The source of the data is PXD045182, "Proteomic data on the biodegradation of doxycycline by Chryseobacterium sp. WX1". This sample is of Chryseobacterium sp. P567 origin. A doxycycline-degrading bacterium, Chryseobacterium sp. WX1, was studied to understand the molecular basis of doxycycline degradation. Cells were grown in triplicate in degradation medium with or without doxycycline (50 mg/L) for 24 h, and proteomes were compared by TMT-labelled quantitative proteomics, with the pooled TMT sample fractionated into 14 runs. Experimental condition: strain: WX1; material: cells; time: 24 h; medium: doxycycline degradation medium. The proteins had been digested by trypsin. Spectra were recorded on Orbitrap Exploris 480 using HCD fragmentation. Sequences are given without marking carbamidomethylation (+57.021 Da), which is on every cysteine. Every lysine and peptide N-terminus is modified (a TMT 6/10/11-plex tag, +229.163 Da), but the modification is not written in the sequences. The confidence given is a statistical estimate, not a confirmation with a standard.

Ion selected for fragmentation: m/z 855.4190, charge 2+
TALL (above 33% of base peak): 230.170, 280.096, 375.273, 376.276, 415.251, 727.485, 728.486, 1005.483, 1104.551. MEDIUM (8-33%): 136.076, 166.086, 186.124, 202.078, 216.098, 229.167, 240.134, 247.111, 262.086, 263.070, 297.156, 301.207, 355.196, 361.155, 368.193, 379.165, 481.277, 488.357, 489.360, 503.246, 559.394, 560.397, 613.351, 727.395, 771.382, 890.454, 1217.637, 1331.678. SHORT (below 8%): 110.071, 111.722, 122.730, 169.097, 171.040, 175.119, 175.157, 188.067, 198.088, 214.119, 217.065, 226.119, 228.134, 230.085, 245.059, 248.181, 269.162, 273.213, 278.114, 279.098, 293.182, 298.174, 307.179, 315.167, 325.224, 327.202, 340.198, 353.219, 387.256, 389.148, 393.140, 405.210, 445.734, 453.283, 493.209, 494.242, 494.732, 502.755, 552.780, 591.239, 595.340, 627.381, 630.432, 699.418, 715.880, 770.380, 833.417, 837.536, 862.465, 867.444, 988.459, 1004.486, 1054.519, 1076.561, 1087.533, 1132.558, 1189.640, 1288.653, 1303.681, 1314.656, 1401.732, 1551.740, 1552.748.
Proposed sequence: ANPTNYDVINVM[Oxidation]N
Chance of being right: 0.99
Next best: n/a
Modifications: oxidation on M12 | Calculated mass: 1708.8293 Da | Error: -3.4 ppm | Cleavages seen: 10 of 12 | Protein match: DUF4251 domain-containing protein (EU348_13425, A0A411DP49) | Measured neutral mass: 1708.823 Da
Matched peaks: y2 (280.096), y3 (379.165), y4 (493.209), b1 (301.207), b2 (415.251), b4 (613.351), b5 (727.395), b6 (890.454), b7 (1005.483), b8 (1104.551), b9 (1217.637), b10 (1331.678), y2-CH4SO (216.098), y2-H2O (262.086), y2-NH3 (263.070), y3-CH4SO (315.167), y3-H2O (361.155), b4-H2O (595.340), b7-NH3 (988.459), b8-NH3 (1087.533), b10-NH3 (1314.656), a1 (273.213), a2 (387.256), a6 (862.465), a8 (1076.561), a9 (1189.640), a10 (1303.681), int(VIN) (327.202), int(NYD) (393.140), int(PTNYD) (591.239), imm. Y (136.076), cleaved tag (230.170)